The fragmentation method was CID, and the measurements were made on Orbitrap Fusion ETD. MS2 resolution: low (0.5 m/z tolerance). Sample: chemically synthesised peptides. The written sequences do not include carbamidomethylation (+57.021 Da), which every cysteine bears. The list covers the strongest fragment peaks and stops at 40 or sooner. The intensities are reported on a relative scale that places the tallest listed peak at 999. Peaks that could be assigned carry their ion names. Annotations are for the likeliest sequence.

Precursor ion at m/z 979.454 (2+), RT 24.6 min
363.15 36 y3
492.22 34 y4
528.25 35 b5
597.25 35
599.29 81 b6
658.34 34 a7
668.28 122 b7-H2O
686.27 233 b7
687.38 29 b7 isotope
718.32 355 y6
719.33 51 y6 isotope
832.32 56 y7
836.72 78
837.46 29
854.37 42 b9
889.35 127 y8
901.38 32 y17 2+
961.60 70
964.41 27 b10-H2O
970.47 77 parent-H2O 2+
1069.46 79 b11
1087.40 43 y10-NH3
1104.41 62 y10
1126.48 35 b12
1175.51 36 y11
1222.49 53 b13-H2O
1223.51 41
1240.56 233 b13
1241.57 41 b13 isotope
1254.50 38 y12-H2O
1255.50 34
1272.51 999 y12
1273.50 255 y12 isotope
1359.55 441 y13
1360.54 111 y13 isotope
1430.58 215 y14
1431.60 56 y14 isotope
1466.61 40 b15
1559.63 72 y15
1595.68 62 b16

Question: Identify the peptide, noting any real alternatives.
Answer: GVELEASPAQSGNPEETDK
Probability correct: 0.99

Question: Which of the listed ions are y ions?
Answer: y3, y4, y6, y7, y8, y10, y11, y12, y13, y14, y15 and y17.

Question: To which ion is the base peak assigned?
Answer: Identity of m/z 1272.51: y12 - the last 12 residues (PAQSGNPEETDK), charge 1+.